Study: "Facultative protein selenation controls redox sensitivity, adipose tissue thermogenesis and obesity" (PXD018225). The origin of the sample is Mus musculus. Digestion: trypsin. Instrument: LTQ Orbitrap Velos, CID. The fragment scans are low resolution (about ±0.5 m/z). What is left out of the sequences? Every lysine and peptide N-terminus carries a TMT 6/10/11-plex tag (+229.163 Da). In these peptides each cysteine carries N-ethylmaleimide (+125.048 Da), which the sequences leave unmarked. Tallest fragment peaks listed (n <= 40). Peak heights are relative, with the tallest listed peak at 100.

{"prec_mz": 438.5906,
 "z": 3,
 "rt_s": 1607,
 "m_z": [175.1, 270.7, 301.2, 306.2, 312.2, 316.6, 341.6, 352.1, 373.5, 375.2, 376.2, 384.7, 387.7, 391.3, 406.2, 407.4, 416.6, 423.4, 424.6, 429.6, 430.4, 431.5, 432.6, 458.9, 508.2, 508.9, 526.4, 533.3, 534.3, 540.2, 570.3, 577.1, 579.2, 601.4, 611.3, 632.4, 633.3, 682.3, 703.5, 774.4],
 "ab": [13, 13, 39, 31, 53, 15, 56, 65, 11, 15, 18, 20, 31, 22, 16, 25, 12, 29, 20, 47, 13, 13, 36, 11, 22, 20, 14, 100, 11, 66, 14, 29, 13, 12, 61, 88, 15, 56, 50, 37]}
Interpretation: GFVVAAVEHR
Conf.: secure
Mass error: +3.4 ppm; Bonds covered: 6 of 9; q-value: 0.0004; Protein: Platelet-activating factor acetylhydrolase 2, cytoplasmic (Pafah2, Q8VDG7); Species: Mus musculus
Fragment annotation:
175.1	y1
312.2	y2
540.2	y4
270.7	y4++
611.3	y5
306.2	y5++
682.3	y6
341.6	y6++
391.3	y7++
533.3	b3
632.4	b4
703.5	b5
352.1	b5++
774.4	b6
387.7	b6++
570.3	b9++
406.2	a2
432.6	precursor-H2O+++
534.3	b3 M+1
633.3	b4 M+1